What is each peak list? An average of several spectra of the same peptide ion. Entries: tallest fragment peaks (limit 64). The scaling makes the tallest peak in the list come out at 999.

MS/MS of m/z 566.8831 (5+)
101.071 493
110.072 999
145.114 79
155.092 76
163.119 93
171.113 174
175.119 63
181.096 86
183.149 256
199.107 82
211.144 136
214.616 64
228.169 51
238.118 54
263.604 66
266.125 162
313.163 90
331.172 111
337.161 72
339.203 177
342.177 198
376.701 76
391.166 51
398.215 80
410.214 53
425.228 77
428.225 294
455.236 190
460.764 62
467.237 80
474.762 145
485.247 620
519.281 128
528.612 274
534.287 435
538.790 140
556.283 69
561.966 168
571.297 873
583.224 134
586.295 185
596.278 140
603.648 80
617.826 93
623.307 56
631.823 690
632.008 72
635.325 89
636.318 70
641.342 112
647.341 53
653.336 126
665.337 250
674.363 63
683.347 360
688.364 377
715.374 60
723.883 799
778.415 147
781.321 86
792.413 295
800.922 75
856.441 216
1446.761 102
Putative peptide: [iTRAQ4plex]-QGHREPVQGEIAHQPLQPTGPSS[Phospho]R (likely, 70%); or [iTRAQ4plex]-QGHREPVQGEIAHQPLQPTGPS[Phospho]SR (long shot, 30%)
Assigned peaks, taking the likeliest candidate:
101.071	Imm-Q
110.072	Imm-H
171.113	int PT-CO
175.119	y_1
181.096	int PT-H2O
183.149	int PL-CO
199.107	int PT
211.144	int PL
214.616	y_4-H3PO4^2
263.604	y_4^2
266.125	int HQ
313.163	b_2-NH3
331.172	y_3-H3PO4
337.161	int AHQ
339.203	int QPL
342.177	y_7-H3PO4^2
376.701	b_5^2
391.166	y_7^2
425.228	b_6^2
428.225	y_4-H3PO4
474.762	b_7^2
485.247	y_5-H3PO4
528.612	b_13^3
538.790	b_8^2
571.297	b_14^3
583.224	y_5
586.295	y_6-H3PO4
603.648	b_15^3
623.307	b_10-NH3^2
631.823	b_10^2
641.342	b_16^3
683.347	y_7-H3PO4
688.364	b_11^2
715.374	b_12-NH3^2
723.883	b_12^2
781.321	y_7
792.413	b_13^2
856.441	b_14^2
1446.761	b_12

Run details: Sampled organism(s): Mus musculus. Which fragmentation method? HCD.